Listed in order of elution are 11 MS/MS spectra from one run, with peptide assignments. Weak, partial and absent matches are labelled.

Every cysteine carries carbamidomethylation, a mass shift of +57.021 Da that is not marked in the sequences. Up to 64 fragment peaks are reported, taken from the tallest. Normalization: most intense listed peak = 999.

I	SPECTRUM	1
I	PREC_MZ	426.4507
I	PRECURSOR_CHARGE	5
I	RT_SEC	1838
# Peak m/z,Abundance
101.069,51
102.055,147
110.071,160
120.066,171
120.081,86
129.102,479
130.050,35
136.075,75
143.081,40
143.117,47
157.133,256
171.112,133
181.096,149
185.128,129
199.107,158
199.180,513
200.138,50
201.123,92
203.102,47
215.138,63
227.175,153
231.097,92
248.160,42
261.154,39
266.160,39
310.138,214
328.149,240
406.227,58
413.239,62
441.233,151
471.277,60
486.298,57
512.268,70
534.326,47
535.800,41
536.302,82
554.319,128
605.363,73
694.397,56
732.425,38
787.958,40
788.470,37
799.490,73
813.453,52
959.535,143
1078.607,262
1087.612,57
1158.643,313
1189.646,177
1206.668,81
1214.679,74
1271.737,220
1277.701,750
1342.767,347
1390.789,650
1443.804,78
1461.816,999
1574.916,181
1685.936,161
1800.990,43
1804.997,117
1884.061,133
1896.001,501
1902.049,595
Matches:
* LIPTEIALAQHKAHAKSAKT | 0.99
Theoretical neutral mass: 2127.2164 Da; Matched intensity: 72%; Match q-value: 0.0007; Taxon: Mus musculus
Fragment ions: 101.069 -> Q immonium | 102.055 -> y1-H2O | 110.071 -> H immonium | 120.066 -> y1 | 157.133 -> int IA-CO | 171.112 -> int PT-CO | 181.096 -> int PT-H2O | 185.128 -> int IA | 199.107 -> int PT | 199.180 -> a2 | 200.138 -> int KA | 203.102 -> int TE-CO | 227.175 -> b2 | 231.097 -> int TE | 248.160 -> y2 | 266.160 -> int HK | 310.138 -> int PTE-H2O | 328.149 -> int PTE | 406.227 -> y4 | 441.233 -> int IPTE | 471.277 -> y9++ | 512.268 -> int PTEIA | 534.326 -> y5 | 536.302 -> b5-H2O | 554.319 -> b5 | 605.363 -> y6 | 787.958 -> y15++ | 813.453 -> y8 | 1078.607 -> y10 | 1189.646 -> y11-NH3 | 1206.668 -> y11 | 1277.701 -> y12 | 1390.789 -> y13 | 1443.804 -> y14-H2O | 1461.816 -> y14 | 1574.916 -> y15 | 1685.936 -> y16-H2O | 1804.997 -> y17 | 1884.061 -> y18-H2O | 1902.049 -> y18

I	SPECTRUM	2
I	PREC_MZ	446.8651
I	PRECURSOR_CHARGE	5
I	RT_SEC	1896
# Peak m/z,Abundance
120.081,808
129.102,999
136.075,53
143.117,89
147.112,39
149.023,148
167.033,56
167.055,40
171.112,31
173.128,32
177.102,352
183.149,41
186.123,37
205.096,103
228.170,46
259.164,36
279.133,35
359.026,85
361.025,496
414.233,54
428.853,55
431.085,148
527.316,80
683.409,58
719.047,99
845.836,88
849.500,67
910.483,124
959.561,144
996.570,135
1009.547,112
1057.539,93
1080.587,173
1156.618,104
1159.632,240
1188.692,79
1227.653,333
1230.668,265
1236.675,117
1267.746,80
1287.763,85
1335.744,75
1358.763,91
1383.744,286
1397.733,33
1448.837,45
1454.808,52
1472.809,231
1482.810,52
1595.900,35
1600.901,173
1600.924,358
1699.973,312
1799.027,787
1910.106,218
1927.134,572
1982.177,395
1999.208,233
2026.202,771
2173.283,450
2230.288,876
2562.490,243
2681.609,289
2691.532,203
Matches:
* GFVKVVKNKAYFKRYQVR | 0.99
Theoretical neutral mass: 2229.2899 Da; Matched intensity: 50%; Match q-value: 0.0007; Taxon: Mus musculus
Fragment ions: 120.081 -> F immonium | 136.075 -> Y immonium | 177.102 -> a2 | 205.096 -> b2 | 228.170 -> int VK | 849.500 -> y6 | 996.570 -> y7 | 1159.632 -> y8 | 1230.668 -> y9 | 1358.763 -> y10 | 1472.809 -> y11 | 1600.901 -> y12 | 1699.973 -> y13 | 1799.027 -> y14 | 1910.106 -> y15-NH3 | 1927.134 -> y15 | 2026.202 -> y16 | 2173.283 -> y17 | 2230.288 -> precursor

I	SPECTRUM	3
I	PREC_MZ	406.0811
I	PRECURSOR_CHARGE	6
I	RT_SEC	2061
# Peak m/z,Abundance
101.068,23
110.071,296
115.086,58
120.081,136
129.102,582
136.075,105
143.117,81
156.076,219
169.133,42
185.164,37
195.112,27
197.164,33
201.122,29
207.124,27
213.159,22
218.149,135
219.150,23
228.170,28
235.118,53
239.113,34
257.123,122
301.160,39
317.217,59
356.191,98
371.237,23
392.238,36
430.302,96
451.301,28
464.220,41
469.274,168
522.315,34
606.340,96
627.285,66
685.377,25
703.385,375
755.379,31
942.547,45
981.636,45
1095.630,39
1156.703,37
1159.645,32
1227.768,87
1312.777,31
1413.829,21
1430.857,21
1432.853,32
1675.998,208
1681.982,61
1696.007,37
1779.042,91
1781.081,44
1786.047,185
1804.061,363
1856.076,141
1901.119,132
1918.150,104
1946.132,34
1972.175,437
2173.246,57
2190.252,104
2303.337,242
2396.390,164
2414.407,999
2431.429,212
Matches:
* KLCKVRKIFVGTKGIPHLVTH | 0.99
Theoretical neutral mass: 2430.4410 Da; Matched intensity: 34%; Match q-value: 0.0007; Taxon: Mus musculus
Fragment ions: 110.071 -> H immonium | 120.081 -> F immonium | 156.076 -> y1 | 239.113 -> y2-H2O | 257.123 -> y2 | 356.191 -> y3 | 469.274 -> y4 | 685.377 -> y6-H2O | 703.385 -> y6 | 1095.630 -> y19++ | 1156.703 -> b9-NH3 | 1159.645 -> y11 | 1312.777 -> b11-NH3 | 1413.829 -> b12-NH3 | 1430.857 -> b12 | 1786.047 -> y16-NH3 | 1946.132 -> b17-NH3 | 2173.246 -> y19-NH3 | 2190.252 -> y19 | 2303.337 -> y20 | 2431.429 -> precursor

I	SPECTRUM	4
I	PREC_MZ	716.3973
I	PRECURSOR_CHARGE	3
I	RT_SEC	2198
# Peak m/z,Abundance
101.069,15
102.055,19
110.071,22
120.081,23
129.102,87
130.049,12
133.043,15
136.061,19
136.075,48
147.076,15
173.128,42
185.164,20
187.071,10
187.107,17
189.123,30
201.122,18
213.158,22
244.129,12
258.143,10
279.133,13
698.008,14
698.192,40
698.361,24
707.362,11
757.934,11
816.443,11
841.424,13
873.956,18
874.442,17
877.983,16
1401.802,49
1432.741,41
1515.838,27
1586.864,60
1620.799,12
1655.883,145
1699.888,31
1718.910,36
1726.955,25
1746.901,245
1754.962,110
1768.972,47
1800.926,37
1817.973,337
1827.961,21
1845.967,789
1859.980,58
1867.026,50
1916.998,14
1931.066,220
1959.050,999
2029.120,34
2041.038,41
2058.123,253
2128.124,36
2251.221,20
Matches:
* FSRRAEEKIKGVGGACVLVA | 0.90
Theoretical neutral mass: 2146.1681 Da; Matched intensity: 73%; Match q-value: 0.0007; Taxon: Mus musculus
Fragment ions: 102.055 -> E immonium | 120.081 -> F immonium | 133.043 -> C(cam) immonium | 185.164 -> int VL-CO | 189.123 -> y2 | 213.158 -> int VL | 258.143 -> int EK | 873.956 -> b16++ | 1401.802 -> b12 | 1515.838 -> b14 | 1586.864 -> b15 | 1718.910 -> a16 | 1746.901 -> b16 | 1817.973 -> a17 | 1827.961 -> b17-H2O | 1845.967 -> b17 | 1931.066 -> a18 | 1959.050 -> b18 | 2058.123 -> b19

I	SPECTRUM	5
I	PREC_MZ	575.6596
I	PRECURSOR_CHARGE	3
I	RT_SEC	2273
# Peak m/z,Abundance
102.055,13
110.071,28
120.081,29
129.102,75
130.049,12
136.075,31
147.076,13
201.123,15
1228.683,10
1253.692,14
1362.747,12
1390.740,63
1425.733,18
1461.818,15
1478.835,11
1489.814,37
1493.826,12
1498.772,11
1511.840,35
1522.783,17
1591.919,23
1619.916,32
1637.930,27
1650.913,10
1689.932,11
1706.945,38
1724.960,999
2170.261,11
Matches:
* GREFGNLARIRHVIS | 0.60
* anything else | 0.40
Fragment ions: 102.055 -> E immonium | 110.071 -> H immonium | 120.081 -> F immonium | 201.123 -> y2-H2O | 1253.692 -> b11-NH3 | 1390.740 -> b12-NH3 | 1489.814 -> b13-NH3 | 1493.826 -> y13-H2O | 1511.840 -> y13 | 1619.916 -> b14 | 1650.913 -> y14-NH3 | 1724.960 -> precursor

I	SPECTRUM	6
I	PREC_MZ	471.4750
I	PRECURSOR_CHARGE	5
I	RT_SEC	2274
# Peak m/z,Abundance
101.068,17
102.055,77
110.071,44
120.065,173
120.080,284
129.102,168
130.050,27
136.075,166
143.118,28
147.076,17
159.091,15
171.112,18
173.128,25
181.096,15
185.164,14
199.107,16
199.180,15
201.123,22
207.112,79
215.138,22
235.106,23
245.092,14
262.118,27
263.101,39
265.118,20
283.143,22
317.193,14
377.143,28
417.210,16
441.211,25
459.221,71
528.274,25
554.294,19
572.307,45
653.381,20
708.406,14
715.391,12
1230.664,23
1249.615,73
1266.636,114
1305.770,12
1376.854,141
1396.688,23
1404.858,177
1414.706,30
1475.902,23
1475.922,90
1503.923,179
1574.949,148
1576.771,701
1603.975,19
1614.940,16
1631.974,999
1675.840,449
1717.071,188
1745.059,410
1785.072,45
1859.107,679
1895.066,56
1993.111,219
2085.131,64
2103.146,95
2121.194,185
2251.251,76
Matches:
* TLRKVKSAHRQVVAGLNFDIT | 0.99
Theoretical neutral mass: 2352.3390 Da; Matched intensity: 58%; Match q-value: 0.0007; Taxon: Mus musculus
Fragment ions: 102.055 -> y1-H2O | 110.071 -> H immonium | 120.065 -> y1 | 120.080 -> F immonium | 143.118 -> int VA-CO | 171.112 -> int VA | 215.138 -> b2 | 235.106 -> int FD-CO | 262.118 -> int NF | 263.101 -> int FD | 377.143 -> int NFD | 1305.770 -> b11 | 1376.854 -> a12 | 1404.858 -> b12 | 1475.922 -> a13 | 1503.923 -> b13 | 1574.949 -> b14 | 1603.975 -> a15 | 1614.940 -> b15-NH3 | 1631.974 -> b15 | 1717.071 -> a16 | 1745.059 -> b16 | 1859.107 -> b17 | 2121.194 -> b19

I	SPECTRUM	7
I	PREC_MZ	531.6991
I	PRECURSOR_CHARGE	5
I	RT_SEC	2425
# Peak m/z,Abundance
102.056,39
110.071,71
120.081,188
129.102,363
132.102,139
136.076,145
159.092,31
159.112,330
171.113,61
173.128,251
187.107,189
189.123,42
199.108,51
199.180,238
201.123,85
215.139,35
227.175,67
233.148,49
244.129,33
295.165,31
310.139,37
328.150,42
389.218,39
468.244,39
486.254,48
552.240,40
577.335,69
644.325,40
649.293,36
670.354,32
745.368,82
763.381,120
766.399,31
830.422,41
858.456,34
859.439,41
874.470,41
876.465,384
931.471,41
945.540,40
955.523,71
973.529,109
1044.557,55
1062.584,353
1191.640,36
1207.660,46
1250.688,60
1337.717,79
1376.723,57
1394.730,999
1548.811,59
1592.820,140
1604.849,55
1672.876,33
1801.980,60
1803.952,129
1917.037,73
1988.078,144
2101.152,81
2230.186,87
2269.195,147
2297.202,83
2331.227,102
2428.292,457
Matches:
* LIPTEIALAQHKAHAKSAKTYSYL | 0.90
Theoretical neutral mass: 2653.4592 Da; Matched intensity: 28%; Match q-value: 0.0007; Taxon: Mus musculus
Fragment ions: 102.056 -> E immonium | 110.071 -> H immonium | 132.102 -> y1 | 136.076 -> Y immonium | 199.180 -> a2 | 227.175 -> b2 | 295.165 -> y2 | 310.139 -> int PTE-H2O | 328.150 -> int PTE | 670.354 -> y12++ | 858.456 -> y15-NH3++ | 1604.849 -> y14 | 1803.952 -> y16 | 1917.037 -> y17 | 1988.078 -> y18 | 2101.152 -> y19 | 2230.186 -> y20 | 2331.227 -> y21 | 2428.292 -> y22

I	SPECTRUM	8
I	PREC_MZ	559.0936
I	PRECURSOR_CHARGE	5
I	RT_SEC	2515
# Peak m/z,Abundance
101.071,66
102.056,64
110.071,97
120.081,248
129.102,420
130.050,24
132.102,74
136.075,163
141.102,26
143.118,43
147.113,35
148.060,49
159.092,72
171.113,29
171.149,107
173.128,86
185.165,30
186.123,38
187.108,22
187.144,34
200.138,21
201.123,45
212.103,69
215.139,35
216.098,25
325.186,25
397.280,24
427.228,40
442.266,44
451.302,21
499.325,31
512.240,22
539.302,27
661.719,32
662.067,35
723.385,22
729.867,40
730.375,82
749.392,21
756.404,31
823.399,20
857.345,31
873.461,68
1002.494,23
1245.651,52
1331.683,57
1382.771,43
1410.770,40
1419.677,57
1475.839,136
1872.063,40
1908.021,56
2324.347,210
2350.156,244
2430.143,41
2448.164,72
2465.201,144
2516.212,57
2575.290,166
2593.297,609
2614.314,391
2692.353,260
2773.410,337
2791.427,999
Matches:
* VVKDYGKESQAKDVIEEYFKCKK | 0.90
Theoretical neutral mass: 2790.4262 Da; Matched intensity: 57%; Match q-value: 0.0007; Taxon: Mus musculus
Fragment ions: 101.071 -> Q immonium | 102.056 -> E immonium | 120.081 -> F immonium | 129.102 -> y1-H2O | 136.075 -> Y immonium | 147.113 -> y1 | 171.149 -> a2 | 442.266 -> b4 | 729.867 -> y11++ | 873.461 -> y6 | 1002.494 -> y7 | 2350.156 -> y19 | 2448.164 -> y20-NH3 | 2465.201 -> y20 | 2575.290 -> y21-H2O | 2593.297 -> y21 | 2692.353 -> y22 | 2791.427 -> precursor

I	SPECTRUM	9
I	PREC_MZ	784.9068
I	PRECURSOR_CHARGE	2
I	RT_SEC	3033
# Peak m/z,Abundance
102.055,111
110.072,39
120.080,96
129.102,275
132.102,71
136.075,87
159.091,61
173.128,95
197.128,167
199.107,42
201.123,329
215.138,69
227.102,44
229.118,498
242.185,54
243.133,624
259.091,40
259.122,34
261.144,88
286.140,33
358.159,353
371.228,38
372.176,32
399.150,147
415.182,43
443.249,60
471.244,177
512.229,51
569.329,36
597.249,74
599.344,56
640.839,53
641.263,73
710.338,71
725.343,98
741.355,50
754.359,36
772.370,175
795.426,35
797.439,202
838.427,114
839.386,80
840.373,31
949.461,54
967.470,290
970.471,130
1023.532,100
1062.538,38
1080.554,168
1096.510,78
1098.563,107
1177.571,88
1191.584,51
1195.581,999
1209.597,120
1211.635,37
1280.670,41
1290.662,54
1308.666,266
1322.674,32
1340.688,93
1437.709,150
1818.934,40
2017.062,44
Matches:
* VEELKPTPEGDLEI | 0.99
Theoretical neutral mass: 1567.7981 Da; Matched intensity: 70%; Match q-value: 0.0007; Taxon: Bos taurus
Fragment ions: 102.055 -> E immonium | 132.102 -> y1 | 199.107 -> int PT | 201.123 -> a2 | 227.102 -> int PE | 229.118 -> b2 | 242.185 -> int LK | 243.133 -> y2-H2O | 259.091 -> int EE | 261.144 -> y2 | 286.140 -> int GDL | 358.159 -> b3 | 371.228 -> int ELK | 372.176 -> int EEL | 399.150 -> int PEGD | 415.182 -> int EGDL | 443.249 -> a4 | 471.244 -> b4 | 597.249 -> int PTPEGD | 754.359 -> y7-H2O | 772.370 -> y7 | 797.439 -> b7 | 970.471 -> y9 | 1023.532 -> b9 | 1062.538 -> b10-H2O | 1080.554 -> b10 | 1098.563 -> y10 | 1177.571 -> b11-H2O | 1195.581 -> b11 | 1280.670 -> a12 | 1290.662 -> b12-H2O | 1308.666 -> b12 | 1322.674 -> y12-H2O | 1340.688 -> y12 | 1437.709 -> b13

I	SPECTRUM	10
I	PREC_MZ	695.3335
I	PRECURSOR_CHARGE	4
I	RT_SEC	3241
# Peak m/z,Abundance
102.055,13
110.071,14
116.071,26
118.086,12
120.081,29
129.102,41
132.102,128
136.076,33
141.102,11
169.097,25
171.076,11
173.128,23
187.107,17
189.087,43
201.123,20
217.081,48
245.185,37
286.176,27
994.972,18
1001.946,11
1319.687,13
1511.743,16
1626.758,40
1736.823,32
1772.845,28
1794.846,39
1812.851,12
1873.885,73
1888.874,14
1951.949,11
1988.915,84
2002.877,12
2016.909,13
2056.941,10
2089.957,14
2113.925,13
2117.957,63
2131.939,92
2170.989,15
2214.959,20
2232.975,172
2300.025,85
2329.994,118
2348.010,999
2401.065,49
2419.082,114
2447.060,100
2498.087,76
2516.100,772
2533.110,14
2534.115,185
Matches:
* SEENFDGNRVFRVSVHDEDDVSLI | 0.90
Theoretical neutral mass: 2777.2893 Da; Matched intensity: 82%; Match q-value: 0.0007; Taxon: Mus musculus
Fragment ions: 102.055 -> E immonium | 110.071 -> H immonium | 120.081 -> F immonium | 132.102 -> y1 | 169.097 -> int VS-H2O | 173.128 -> int SL-CO | 187.107 -> int VS | 189.087 -> a2 | 201.123 -> int SL | 217.081 -> b2 | 245.185 -> y2 | 286.176 -> int VSV | 994.972 -> b17++ | 1736.823 -> b15 | 1873.885 -> b16 | 1988.915 -> b17 | 2089.957 -> a18 | 2117.957 -> b18 | 2214.959 -> b19-H2O | 2232.975 -> b19 | 2329.994 -> b20-H2O | 2348.010 -> b20 | 2419.082 -> a21 | 2447.060 -> b21 | 2516.100 -> b22-H2O | 2534.115 -> b22

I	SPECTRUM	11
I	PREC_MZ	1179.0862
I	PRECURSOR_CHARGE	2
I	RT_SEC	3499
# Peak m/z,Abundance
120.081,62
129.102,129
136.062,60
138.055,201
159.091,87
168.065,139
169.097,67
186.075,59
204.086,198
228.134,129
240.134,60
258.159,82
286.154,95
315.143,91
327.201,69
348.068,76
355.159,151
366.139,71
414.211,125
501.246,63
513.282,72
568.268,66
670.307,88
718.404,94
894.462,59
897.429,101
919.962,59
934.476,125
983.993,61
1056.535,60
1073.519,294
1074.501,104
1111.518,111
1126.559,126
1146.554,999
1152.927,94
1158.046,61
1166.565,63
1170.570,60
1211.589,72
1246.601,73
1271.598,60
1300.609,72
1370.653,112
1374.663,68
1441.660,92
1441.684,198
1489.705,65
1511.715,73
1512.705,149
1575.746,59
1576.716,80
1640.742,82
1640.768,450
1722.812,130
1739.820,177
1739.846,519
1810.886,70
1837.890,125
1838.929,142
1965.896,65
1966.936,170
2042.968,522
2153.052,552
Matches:
* VSNEELRGSTPEAAAQVVQWVS | 0.99
Theoretical neutral mass: 2356.1659 Da; Matched intensity: 38%; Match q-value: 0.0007; Taxon: Mus musculus
Fragment ions: 159.091 -> W immonium | 169.097 -> b2-H2O | 327.201 -> int QVV | 414.211 -> int VQW | 501.246 -> y4-H2O | 513.282 -> int VVQW | 568.268 -> int PEAAAQ | 919.962 -> b18++ | 983.993 -> b19++ | 1073.519 -> b10 | 1126.559 -> b21++ | 1170.570 -> b11 | 1370.653 -> b13 | 1441.684 -> b14 | 1512.705 -> b15 | 1640.768 -> b16 | 1722.812 -> b17-NH3 | 1739.846 -> b17 | 1838.929 -> b18 | 2153.052 -> b20

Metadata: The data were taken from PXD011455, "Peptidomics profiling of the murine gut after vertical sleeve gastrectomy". Biological source: Mus musculus. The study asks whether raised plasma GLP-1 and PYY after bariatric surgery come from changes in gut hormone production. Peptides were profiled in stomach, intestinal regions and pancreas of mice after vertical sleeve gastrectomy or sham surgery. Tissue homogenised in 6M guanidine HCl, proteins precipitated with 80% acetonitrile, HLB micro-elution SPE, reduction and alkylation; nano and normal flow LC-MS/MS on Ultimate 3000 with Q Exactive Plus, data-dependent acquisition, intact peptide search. Recorded for this sample: extract: 80% acetonitrile supernatant, HLB solid phase extraction, reduced and alkylated peptides. There was no protease digestion in this experiment.